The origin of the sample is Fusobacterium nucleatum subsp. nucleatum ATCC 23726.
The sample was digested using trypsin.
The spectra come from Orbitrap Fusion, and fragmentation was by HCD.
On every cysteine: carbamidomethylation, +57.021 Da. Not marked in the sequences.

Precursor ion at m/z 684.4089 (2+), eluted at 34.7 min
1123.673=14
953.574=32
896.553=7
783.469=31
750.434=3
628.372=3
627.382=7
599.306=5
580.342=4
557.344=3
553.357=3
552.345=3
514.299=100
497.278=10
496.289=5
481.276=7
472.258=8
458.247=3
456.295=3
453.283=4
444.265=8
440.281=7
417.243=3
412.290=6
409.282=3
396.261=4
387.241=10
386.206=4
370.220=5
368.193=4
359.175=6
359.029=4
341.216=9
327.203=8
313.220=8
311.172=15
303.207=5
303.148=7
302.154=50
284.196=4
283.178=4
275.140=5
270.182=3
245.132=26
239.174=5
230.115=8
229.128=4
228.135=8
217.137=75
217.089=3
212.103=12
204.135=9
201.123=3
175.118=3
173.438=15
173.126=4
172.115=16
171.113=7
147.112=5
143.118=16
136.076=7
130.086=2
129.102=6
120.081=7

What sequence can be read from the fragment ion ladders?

The precursor's neutral mass is 1366.803 Da, given m/z 684.4089 and charge 2+.

The y ladder begins at 19.018 (water plus a proton) and is read from the C-terminus:
y1 147.112: +128.094 = K
y2 204.135: +57.023 = G
y3 303.207: +99.072 = V
y4 417.243: +114.036 = N
y5 514.299: +97.056 = P
y6 627.382: +113.083 = L/I
y? 783.469: +156.087 = a gap that could be R, or G + V
y? 896.553: +113.084 = L/I
y? 953.574: +57.021 = G
y? 1123.673: +170.099 = a gap that could be A + V, or G + L/I
Last y -> MH+ (whole peptide): 244.14 = a gap that could be F + P, or L/I + M

Reading the b ions from the N-terminus, with a proton (1.007) as the start:
b2 245.132: +244.125 = a gap that could be F + P, or L/I + M
b3 302.154: +57.022 = G
b5 472.258: +170.104 = a gap that could be A + V, or G + L/I

Joining the ladders at b 302.154 and y 953.574: 113.09 = L/I

The steps fix (244.125 Da)GLGL(156.087 Da)LPNVGK, where a mass stands for residues that they leave open. Any L could be I.

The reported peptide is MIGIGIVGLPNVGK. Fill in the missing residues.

244.125: MI, 244.125 by calculation
156.087: VG, 156.090 by calculation
Whole peptide: calculated 1366.801 Da, measured 1366.803.

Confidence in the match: very high, 99%
Fragment matches: 514.299 y5; 217.137 a2; 302.154 b3; 953.574 y10; 783.469 y8; 245.132 b2; 143.118 internal-IG-CO; 311.172 internal-PNV; 1123.673 y12; 212.103 internal-PN; 497.278 y5-NH3; 341.216 internal-IGIG; 204.135 y2; 444.265 a5; 472.258 b5; 327.203 internal-GIVG; 228.135 internal-GIG; 171.113 internal-IG; 896.553 y9; 627.382 y6; 129.102 y1-H2O; 303.207 y3; 147.112 y1; 368.193 internal-PNVG; 284.196 internal-IGI; 417.243 y4; 270.182 internal-GIV; 130.086 y1-NH3